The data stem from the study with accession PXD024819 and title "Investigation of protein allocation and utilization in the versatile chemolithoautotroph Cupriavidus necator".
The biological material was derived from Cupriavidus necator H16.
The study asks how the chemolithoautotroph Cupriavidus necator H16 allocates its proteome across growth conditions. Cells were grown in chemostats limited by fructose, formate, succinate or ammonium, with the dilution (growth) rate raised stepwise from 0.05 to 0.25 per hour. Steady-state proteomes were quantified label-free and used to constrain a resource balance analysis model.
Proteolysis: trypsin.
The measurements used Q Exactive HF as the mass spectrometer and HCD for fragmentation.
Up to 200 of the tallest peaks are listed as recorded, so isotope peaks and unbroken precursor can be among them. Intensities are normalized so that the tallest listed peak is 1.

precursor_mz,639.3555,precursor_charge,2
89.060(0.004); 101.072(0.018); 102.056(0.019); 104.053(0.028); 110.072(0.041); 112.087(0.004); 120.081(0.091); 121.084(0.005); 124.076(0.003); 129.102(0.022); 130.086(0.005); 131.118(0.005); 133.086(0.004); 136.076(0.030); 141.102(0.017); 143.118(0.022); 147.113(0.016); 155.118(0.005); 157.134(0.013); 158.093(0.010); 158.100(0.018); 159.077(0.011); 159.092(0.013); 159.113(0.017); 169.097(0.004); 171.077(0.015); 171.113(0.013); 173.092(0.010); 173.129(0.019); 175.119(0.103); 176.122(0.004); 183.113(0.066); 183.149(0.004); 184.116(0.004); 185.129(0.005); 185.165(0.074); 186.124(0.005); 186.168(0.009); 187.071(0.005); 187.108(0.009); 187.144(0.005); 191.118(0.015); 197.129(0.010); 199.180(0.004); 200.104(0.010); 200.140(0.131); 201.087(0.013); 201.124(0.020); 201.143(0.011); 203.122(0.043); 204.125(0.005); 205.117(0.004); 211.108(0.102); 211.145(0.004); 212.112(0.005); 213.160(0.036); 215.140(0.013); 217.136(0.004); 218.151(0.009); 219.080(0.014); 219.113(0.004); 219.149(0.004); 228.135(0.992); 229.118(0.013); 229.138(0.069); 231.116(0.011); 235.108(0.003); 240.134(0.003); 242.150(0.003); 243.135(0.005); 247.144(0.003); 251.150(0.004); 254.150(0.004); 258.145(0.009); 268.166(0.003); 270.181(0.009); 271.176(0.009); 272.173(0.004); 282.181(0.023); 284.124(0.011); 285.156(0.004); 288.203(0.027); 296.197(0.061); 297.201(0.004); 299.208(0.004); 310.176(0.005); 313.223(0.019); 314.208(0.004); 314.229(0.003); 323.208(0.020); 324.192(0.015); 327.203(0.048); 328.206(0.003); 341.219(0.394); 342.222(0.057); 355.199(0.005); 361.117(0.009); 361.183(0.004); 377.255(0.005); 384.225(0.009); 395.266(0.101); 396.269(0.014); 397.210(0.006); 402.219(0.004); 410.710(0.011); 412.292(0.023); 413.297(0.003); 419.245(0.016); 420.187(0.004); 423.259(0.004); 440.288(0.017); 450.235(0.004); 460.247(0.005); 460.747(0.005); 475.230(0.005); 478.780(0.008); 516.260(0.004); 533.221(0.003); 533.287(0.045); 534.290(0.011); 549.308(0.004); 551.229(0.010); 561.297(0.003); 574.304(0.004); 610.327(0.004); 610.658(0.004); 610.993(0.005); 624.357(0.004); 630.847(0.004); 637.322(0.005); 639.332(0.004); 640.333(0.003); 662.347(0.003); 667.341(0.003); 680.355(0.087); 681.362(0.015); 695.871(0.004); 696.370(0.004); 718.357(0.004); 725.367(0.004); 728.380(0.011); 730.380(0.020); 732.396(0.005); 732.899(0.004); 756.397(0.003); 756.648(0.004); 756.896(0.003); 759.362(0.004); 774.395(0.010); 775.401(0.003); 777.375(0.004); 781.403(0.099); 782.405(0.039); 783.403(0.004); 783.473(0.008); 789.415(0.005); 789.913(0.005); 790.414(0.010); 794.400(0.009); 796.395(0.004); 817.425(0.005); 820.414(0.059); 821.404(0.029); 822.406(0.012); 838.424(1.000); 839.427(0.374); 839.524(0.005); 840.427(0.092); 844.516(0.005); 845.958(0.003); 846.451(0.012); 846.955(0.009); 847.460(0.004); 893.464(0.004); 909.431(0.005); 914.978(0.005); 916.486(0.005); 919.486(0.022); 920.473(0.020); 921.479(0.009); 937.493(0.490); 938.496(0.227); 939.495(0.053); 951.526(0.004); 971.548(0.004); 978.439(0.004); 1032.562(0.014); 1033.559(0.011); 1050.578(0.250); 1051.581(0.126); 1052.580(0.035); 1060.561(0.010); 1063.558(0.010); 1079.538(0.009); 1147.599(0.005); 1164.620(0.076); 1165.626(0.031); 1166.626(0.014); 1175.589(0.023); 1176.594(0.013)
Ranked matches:
- INLVGTFNMIR (near certain, 99%)
Mods: none | Elemental formula: C57H96N16O15S | Intensity explained: 82% | Backbone bonds with an ion: 10 of 10 | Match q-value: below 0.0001 | Source protein: 3-hydroxyacyl-CoA dehydrogenase (H16_A0602, Q0KE21) | Location: 110-120 | Taxon: Cupriavidus necator | Precursor neutral mass: 1276.696 Da | Residues the ladder does not order: none
Peaks accounted for:
ion	m/z
M immonium	104.053
R-NH3 immonium	112.087
F immonium	120.081
F immonium isotope	121.084
y(1)-NH3	158.093
GT internal	159.077
y(1)	175.119
y(1) isotope	176.122
LV-CO internal	185.165
LV-CO internal isotope	186.168
a(2)	200.140
a(2) isotope	201.143
b(2)-NH3	211.108
b(2)-NH3 isotope	212.112
LV internal	213.160
b(2)	228.135
b(2) isotope	229.138
VGT-H2O internal	240.134
VGT internal	258.145
LVG internal	270.181
y(2)-NH3	271.176
y(2)	288.203
a(3)	313.223
a(3) isotope	314.229
b(3)-H2O	323.208
b(3)-NH3	324.192
NLV internal	327.203
NLV internal isotope	328.206
b(3)	341.219
b(3) isotope	342.222
NLVG internal	384.225
y(3)-NH3	402.219
y(7)-H2O++	410.710
a(4)	412.292
a(4) isotope	413.297
y(3)	419.245
GTFN internal	420.187
b(4)-NH3	423.259
b(4)	440.288
y(8)-H2O++	460.247
y(8)-H2O++ isotope	460.747
y(4)-NH3	516.260
y(4)	533.287
y(4) isotope	534.290
y(10)-NH3++	574.304
precursor-NH3++	630.847
y(5)	680.355
y(5) isotope	681.362
y(6)	781.403
y(6) isotope	782.405
y(6) 2nd isotope	783.403
y(7)-H2O	820.414
y(7)-NH3	821.404
y(7)-NH3 isotope	822.406
y(7)	838.424
y(7) isotope	839.427
y(7) 2nd isotope	840.427
y(8)-H2O	919.486
y(8)-NH3	920.473
y(8)-NH3 isotope	921.479
y(8)	937.493
y(8) isotope	938.496
y(8) 2nd isotope	939.495
y(9)-H2O	1032.562
y(9)-H2O isotope	1033.559
y(9)	1050.578
y(9) isotope	1051.581
y(9) 2nd isotope	1052.580
y(10)-NH3	1147.599
y(10)	1164.620
y(10) isotope	1165.626
y(10) 2nd isotope	1166.626